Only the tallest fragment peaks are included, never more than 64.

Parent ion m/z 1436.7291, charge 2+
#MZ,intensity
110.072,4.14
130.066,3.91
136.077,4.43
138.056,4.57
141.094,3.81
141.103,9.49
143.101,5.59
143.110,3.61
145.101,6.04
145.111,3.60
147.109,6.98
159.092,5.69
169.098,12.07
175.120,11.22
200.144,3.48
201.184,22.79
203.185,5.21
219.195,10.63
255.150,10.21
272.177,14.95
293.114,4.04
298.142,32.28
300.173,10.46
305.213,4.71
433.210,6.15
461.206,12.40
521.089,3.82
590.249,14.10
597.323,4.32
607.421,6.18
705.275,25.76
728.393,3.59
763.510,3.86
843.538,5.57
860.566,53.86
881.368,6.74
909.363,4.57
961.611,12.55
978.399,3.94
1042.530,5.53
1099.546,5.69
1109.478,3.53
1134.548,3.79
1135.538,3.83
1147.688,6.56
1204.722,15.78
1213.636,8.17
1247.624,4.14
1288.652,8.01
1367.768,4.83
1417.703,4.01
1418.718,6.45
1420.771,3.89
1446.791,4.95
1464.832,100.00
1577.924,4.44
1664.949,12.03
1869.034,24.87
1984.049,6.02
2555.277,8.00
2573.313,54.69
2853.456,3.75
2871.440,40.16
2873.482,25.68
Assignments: {"175.120": "y1", "607.421": "y2", "763.510": "y4", "860.566": "y5", "961.611": "y6", "1147.688": "y7", "1204.722": "y8", "1367.768": "y9", "1464.832": "y10", "1577.924": "y11", "1664.949": "y12", "1869.034": "y14", "1984.049": "y15", "2573.313": "y20", "300.173": "b2", "843.538": "y5-NH3", "2555.277": "y20-H2O", "272.177": "a2", "141.103": "int(PA-CO)", "169.098": "int(PA)", "293.114": "int(EY)", "298.142": "int(PAE)", "461.206": "int(PAEY)", "590.249": "int(PAEYE)", "705.275": "int(PAEYED)", "136.077": "Imm-Y", "159.092": "Imm-W", "305.213": "whole tag"}
Peptide call: WLPAEYEDGFSLPYGWTPGVK[iTRAQ8plex]R
Assignment confidence: almost certain, 99%
PTMs: an iTRAQ 8-plex tag on K21
Molecular formula: C130[13C]7H194N31[15N]O36
Monoisotopic mass: 2871.4539 Da
Matched intensity: 65%
From protein: Myeloperoxidase (MPO, P05164)
Residues: 198-219
Organism: Homo sapiens

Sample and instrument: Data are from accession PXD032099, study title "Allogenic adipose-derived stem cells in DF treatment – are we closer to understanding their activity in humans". Sample organism: Homo sapiens. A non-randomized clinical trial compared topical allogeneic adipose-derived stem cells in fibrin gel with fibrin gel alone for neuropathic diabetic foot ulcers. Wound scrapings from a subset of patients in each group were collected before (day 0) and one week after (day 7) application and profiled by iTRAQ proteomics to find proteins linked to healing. The sample: material: wound scraping; clinical group: neuropathic diabetic foot ulcer. Protein cleavage by trypsin. The instrument used was Q Exactive. Charge deconvolution was applied to those fragments whose charge was readable.